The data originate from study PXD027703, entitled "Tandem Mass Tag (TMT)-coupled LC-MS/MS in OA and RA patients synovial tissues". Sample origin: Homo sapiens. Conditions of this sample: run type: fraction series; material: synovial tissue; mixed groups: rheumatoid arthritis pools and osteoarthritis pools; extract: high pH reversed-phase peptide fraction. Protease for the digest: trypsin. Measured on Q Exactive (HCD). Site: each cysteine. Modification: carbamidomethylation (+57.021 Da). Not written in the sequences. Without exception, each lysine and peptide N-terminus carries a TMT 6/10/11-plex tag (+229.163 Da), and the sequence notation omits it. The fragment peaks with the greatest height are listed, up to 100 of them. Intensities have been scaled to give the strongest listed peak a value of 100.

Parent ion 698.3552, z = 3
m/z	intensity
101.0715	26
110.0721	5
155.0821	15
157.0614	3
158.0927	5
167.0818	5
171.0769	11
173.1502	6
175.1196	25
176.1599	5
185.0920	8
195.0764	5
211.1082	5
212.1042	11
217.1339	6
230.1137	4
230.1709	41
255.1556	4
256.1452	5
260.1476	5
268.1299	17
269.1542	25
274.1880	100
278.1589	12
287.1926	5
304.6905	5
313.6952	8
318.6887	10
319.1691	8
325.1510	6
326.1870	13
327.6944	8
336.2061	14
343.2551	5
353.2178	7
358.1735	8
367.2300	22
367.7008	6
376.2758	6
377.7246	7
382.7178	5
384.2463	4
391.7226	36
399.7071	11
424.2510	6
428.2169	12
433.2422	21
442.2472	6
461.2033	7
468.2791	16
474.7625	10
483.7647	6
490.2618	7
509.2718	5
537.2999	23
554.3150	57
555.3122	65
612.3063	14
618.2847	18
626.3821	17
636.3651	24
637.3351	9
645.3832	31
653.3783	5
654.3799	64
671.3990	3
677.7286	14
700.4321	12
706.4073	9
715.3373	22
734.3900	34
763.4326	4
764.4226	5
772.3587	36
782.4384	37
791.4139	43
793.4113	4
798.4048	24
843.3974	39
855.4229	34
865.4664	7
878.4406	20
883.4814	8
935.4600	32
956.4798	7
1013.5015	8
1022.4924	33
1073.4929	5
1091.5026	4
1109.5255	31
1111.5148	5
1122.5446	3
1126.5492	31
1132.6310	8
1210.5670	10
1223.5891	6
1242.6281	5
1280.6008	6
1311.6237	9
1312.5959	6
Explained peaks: 101.0715 [Q immonium]; 110.0721 [H immonium]; 155.0821 [internal GP]; 158.0927 [y1-NH3]; 175.1196 [y1]; 212.1042 [internal QT-H2O]; 230.1137 [internal QT]; 230.1709 [cleaved tag]; 269.1542 [b3-H2O++]; 274.1880 [y2]; 278.1589 [b3++]; 318.6887 [b4-H2O++]; 319.1691 [y5++]; 327.6944 [b4++]; 367.2300 [b1]; 367.7008 [y6++]; 382.7178 [b5-H2O++]; 391.7226 [b5++]; 433.2422 [b6-H2O++]; 442.2472 [b6++]; 461.2033 [internal PFTD]; 468.2791 [b2]; 483.7647 [b7-H2O++]; 490.2618 [y4]; 537.2999 [b3-H2O]; 555.3122 [b3]; 626.3821 [a4]; 636.3651 [b4-H2O]; 637.3351 [y5]; 654.3799 [b4]; 734.3900 [y6]; 764.4226 [b5-H2O]; 782.4384 [b5]; 791.4139 [y7]; 878.4406 [y8]; 883.4814 [b6]; 935.4600 [y9]; 1022.4924 [y10]; 1109.5255 [y11]; 1210.5670 [y12]; 1311.6237 [y13]
Leading candidate: HTSVQTTSSGSGPFTDVR
Confidence: firm, 99%
Close rivals: none
Modified residues: only the fixed ones
Formula: C85[13C]4H142N25[15N]O32
Matched intensity: 58%
Taxon: Homo sapiens
Order not fixed by the main ion series: T15-D16